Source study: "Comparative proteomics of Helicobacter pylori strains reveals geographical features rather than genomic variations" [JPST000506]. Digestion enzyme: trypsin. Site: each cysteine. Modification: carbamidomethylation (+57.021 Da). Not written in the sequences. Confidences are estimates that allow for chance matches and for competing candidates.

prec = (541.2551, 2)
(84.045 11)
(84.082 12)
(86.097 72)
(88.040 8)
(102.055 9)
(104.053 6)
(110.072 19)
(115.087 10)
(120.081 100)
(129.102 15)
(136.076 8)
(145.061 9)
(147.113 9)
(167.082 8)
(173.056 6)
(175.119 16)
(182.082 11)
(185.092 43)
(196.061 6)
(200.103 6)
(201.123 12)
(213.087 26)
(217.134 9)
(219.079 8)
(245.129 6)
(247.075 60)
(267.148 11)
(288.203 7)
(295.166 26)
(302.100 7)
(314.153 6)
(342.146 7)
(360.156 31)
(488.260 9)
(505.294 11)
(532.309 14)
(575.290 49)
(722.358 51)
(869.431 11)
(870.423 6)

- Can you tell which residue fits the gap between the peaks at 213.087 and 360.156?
  Observed difference: 147.069. Matching residue: phenylalanine (F). Residue mass: 147.068.

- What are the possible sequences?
  DPFFSNQAR
Conf.: 0.99

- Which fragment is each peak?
  Q-NH3 immonium = 84.045 | a1 = 88.040 | F immonium = 120.081 | y1 = 175.119 | a2 = 185.092 | int(QA) = 200.103 | b2 = 213.087 | int(PF-CO) = 217.134 | int(PF) = 245.129 | b3-H2O = 342.146 | b3 = 360.156 | y4 = 488.260 | y5 = 575.290 | y6 = 722.358 | y7 = 869.431

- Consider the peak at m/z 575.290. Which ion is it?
  m/z 575.290 is labelled y5, which refers to the last 5 residues (SNQAR), charge 1+.

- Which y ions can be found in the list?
  y1, y4, y5, y6 and y7.

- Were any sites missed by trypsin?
  Zero missed sites.

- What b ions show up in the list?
  b2 and b3.